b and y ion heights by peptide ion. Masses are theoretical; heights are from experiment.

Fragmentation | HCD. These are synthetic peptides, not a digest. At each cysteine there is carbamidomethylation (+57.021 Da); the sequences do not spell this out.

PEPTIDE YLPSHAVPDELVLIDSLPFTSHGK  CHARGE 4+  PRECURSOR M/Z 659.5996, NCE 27
m/z 773.39; i 100; label y7,
m/z 277.15; i 34; label b2,
m/z 387.20; i 31; label y7^2+,
m/z 768.40; i 28; label b7,
m/z 787.08; i 28; label y22^3+,
m/z 657.86; i 25; label y12^2+,
m/z 1088.54; i 22; label y10,
m/z 601.31; i 20; label y11^2+,
m/z 611.81; i 14; label b11^2+,
m/z 661.34; i 14; label b12^2+,
m/z 707.39; i 13; label y13^2+,
m/z 623.33; i 12; label y17^3+,
m/z 934.49; i 12; label y17^2+,
m/z 555.27; i 10; label b10^2+,
m/z 973.51; i 10; label y9,
m/z 1109.53; i 10; label b10,
m/z 1201.62; i 10; label y11,
m/z 544.77; i 8; label y10^2+,
m/z 669.34; i 7; label b6,
m/z 717.89; i 7; label b13^2+,
m/z 886.48; i 7; label y8,
m/z 1222.61; i 7; label b11,
m/z 529.27; i 6; label y5,
m/z 1314.71; i 6; label y12,
m/z 428.23; i 5; label y4,
m/z 676.34; i 5; label y6,
m/z 204.13; i 4; label y2,
m/z 341.19; i 4; label y3,
m/z 487.26; i 4; label y9^2+,
m/z 335.17; i 3; label b6^2+,
m/z 384.71; i 3; label b7^2+,
m/z 443.74; i 3; label y8^2+,
m/z 598.30; i 3; label b5,
m/z 725.72; i 3; label y20^3+,
m/z 763.93; i 3; label y14^2+,
m/z 1321.68; i 3; label b12,
m/z 875.46; i 2; label b16^2+,
m/z 980.48; i 2; label b9,
m/z 828.45; i 1; label y15^2+,
m/z 885.97; i 1; label y16^2+,
m/z 984.03; i 1; label y18^2+,
m/z 1019.55; i 1; label y19^2+

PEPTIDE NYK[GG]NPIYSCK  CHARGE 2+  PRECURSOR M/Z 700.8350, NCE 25
m/z 767.38; i 100; label y6,
m/z 881.42; i 100; label y7,
m/z 643.81; i 66; label y9^2+,
m/z 520.25; i 60; label b3,
m/z 1123.56; i 53; label y8,
m/z 394.18; i 40; label y3,
m/z 557.24; i 39; label y4,
m/z 562.28; i 38; label y8^2+,
m/z 634.29; i 27; label b4,
m/z 844.43; i 14; label b6,
m/z 1007.49; i 14; label b7,
m/z 278.11; i 13; label b2,
m/z 307.14; i 13; label y2,
m/z 670.32; i 6; label y5,
m/z 147.11; i 5; label y1,
m/z 1094.53; i 4; label b8,
m/z 731.35; i 2; label b5,
m/z 1254.56; i 1; label b9

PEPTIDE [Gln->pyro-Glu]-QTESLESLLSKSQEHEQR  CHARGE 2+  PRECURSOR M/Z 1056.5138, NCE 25
m/z 1128.54; i 100; label y9,
m/z 913.41; i 95; label y7,
m/z 721.37; i 67; label y12^2+,
m/z 1041.51; i 57; label y8,
m/z 1241.62; i 53; label y10,
m/z 671.29; i 43; label b6,
m/z 303.18; i 42; label y2,
m/z 569.28; i 39; label y4,
m/z 885.95; i 34; label y15^2+,
m/z 542.25; i 26; label b5,
m/z 758.32; i 22; label b7,
m/z 826.38; i 21; label y6,
m/z 984.49; i 21; label b9,
m/z 698.32; i 20; label y5,
m/z 432.22; i 19; label y3,
m/z 175.12; i 18; label y1,
m/z 785.89; i 18; label y13^2+,
m/z 429.16; i 17; label b4,
m/z 1441.74; i 15; label y12,
m/z 871.40; i 13; label b8,
m/z 1354.71; i 12; label y11,
m/z 842.44; i 11; label y14^2+,
m/z 1543.75; i 11; label b14,
m/z 1809.85; i 11; label b16,
m/z 1071.52; i 10; label b10,
m/z 1570.78; i 10; label y13,
m/z 621.32; i 9; label y10^2+,
m/z 950.47; i 9; label y16^2+,
m/z 1286.65; i 8; label b12,
m/z 1680.81; i 8; label b15,
m/z 677.86; i 7; label y11^2+

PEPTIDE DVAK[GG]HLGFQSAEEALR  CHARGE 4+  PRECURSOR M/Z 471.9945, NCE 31
m/z 617.33; i 100; label y5,
m/z 488.28; i 72; label y4,
m/z 359.24; i 45; label y3,
m/z 599.30; i 37; label b10^2+,
m/z 215.10; i 31; label b2,
m/z 175.12; i 30; label y1,
m/z 288.20; i 16; label y2,
m/z 688.36; i 13; label y6,
m/z 555.79; i 9; label b9^2+,
m/z 775.39; i 9; label y7,
m/z 491.76; i 6; label b8^2+,
m/z 982.51; i 6; label b8,
m/z 286.14; i 5; label b3,
m/z 835.44; i 4; label b7,
m/z 528.28; i 3; label b4,
m/z 634.82; i 3; label b11^2+,
m/z 665.34; i 3; label b5,
m/z 778.42; i 3; label b6,
m/z 180.12; i 1; label y3^2+,
m/z 309.17; i 1; label y5^2+,
m/z 399.87; i 1; label b10^3+,
m/z 418.22; i 1; label b7^2+,
m/z 452.23; i 1; label y8^2+,
m/z 453.23; i 1; label y12^3+,
m/z 699.34; i 1; label b12^2+

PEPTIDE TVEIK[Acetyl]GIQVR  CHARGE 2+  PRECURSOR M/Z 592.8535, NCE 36
m/z 572.35; i 100; label y5,
m/z 984.58; i 94; label y8,
m/z 742.46; i 79; label y6,
m/z 201.12; i 46; label b2,
m/z 855.54; i 46; label y7,
m/z 330.17; i 26; label b3,
m/z 402.25; i 18; label y3,
m/z 175.12; i 17; label y1,
m/z 371.73; i 12; label y6^2+,
m/z 274.19; i 8; label y2,
m/z 515.33; i 8; label y4,
m/z 428.27; i 2; label y7^2+

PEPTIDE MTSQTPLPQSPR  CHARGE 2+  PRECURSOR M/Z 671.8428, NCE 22
m/z 794.45; i 100; label y7,
m/z 584.32; i 37; label y5,
m/z 895.50; i 35; label y8,
m/z 549.23; i 30; label b5,
m/z 448.19; i 13; label b4,
m/z 759.37; i 11; label b7,
m/z 606.32; i 8; label y11^2+,
m/z 1110.59; i 8; label y10,
m/z 233.10; i 7; label b2,
m/z 359.20; i 6; label y3,
m/z 272.17; i 5; label y2,
m/z 555.80; i 5; label y10^2+,
m/z 1023.56; i 4; label y9,
m/z 397.73; i 3; label y7^2+,
m/z 984.48; i 3; label b9,
m/z 448.25; i 2; label y8^2+,
m/z 512.28; i 2; label y9^2+,
m/z 697.40; i 2; label y6,
m/z 1071.51; i 2; label b10

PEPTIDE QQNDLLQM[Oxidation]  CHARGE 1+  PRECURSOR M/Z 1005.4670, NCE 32
m/z 294.11; i 100; label y2,
m/z 599.28; i 67; label b5,
m/z 407.20; i 48; label y3,
m/z 486.19; i 48; label b4,
m/z 257.12; i 33; label b2,
m/z 712.36; i 33; label b6,
m/z 371.17; i 24; label b3

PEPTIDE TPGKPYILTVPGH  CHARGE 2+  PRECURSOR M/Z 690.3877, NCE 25
m/z 310.15; i 100; label y3,
m/z 1070.62; i 47; label b10,
m/z 996.55; i 26; label y9,
m/z 384.22; i 24; label b4,
m/z 156.08; i 21; label y1,
m/z 591.34; i 9; label y11^2+,
m/z 639.86; i 9; label y12^2+,
m/z 199.11; i 6; label b2,
m/z 213.10; i 6; label y2,
m/z 757.42; i 6; label b7,
m/z 1224.70; i 6; label b12,
m/z 256.13; i 3; label b3,
m/z 409.22; i 3; label y4,
m/z 623.35; i 3; label y6,
m/z 870.51; i 3; label b8,
m/z 971.56; i 3; label b9

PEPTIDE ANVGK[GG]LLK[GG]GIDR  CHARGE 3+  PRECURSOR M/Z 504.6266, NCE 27
m/z 614.36; i 100; label y9^2+,
m/z 460.25; i 69; label y4,
m/z 663.90; i 64; label y10^2+,
m/z 186.09; i 61; label b2,
m/z 702.39; i 32; label y5,
m/z 351.70; i 23; label y5^2+,
m/z 585.85; i 21; label y8^2+,
m/z 928.56; i 18; label y7,
m/z 408.24; i 17; label y6^2+,
m/z 815.47; i 15; label y6,
m/z 464.78; i 11; label y7^2+,
m/z 285.16; i 10; label b3,
m/z 720.92; i 10; label y11^2+,
m/z 175.12; i 9; label y1,
m/z 290.15; i 7; label y2,
m/z 697.40; i 7; label b6,
m/z 810.48; i 7; label b7,
m/z 403.23; i 6; label y3,
m/z 584.32; i 4; label b5,
m/z 526.81; i 3; label b8^2+,
m/z 342.18; i 1; label b4